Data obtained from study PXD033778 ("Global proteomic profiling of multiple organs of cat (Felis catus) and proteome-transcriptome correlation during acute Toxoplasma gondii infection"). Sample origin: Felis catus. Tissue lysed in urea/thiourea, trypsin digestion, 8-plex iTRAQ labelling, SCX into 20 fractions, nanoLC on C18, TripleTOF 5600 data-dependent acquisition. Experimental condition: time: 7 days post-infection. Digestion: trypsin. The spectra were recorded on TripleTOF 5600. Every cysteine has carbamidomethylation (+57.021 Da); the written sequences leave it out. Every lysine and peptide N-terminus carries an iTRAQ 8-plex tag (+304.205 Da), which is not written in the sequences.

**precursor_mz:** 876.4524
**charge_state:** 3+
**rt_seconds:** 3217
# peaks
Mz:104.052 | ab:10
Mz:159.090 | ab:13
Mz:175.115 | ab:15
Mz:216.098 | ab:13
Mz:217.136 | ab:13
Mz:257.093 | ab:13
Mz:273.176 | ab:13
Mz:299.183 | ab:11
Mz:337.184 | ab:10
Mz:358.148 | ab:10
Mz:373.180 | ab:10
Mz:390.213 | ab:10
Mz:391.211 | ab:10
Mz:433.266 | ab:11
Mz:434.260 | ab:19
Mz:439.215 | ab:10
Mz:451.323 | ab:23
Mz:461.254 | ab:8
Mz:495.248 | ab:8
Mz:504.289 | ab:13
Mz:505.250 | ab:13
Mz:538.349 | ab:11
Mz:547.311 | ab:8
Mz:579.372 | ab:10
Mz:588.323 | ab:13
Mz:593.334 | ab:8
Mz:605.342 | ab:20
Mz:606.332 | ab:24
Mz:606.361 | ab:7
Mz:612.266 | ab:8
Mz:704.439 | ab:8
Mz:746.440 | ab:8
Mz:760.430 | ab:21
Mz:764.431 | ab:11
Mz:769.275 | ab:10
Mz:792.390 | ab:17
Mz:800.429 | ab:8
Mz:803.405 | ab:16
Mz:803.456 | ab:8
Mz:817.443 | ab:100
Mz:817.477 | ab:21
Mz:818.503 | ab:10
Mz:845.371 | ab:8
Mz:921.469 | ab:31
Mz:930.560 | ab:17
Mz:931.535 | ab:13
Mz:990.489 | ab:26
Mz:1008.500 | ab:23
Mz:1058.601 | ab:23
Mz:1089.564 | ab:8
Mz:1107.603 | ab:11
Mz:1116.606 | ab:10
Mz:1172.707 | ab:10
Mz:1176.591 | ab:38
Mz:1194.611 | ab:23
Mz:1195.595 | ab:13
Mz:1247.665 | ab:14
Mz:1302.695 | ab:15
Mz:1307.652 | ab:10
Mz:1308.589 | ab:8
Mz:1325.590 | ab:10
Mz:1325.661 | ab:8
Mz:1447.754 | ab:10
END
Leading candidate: EATWESVSMMLQLGGTVIGSAR
Assignment confidence: fairly high, 90%
Could also be: -
Formula: C106[13C]7H187N30[15N]O36S2; Calculated mass: 2626.3402 Da; Mass error: -1.8 ppm; Explained intensity: 50%; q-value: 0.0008; From protein: ATP-dependent 6-phosphofructokinase (PFKM, A0ABI8AH60); Position in protein: 144-165; Protein's organism: Felis catus
Fragment matches:
y9: 817.443
b8-18: 1176.591
b5: 921.469
b6-18: 990.489
b3: 606.332
y11: 1058.601
b6: 1008.500
b8: 1194.611
y8: 760.430
b1: 434.260
y10: 930.560
y13: 1302.695
b3-18: 588.323
internal GGT: 216.098
imm. W: 159.090
b9-18: 1307.652
imm. M: 104.052
y4-17: 373.180
y4: 390.213
b9: 1325.661
y9-17: 800.429
b7-18: 1089.564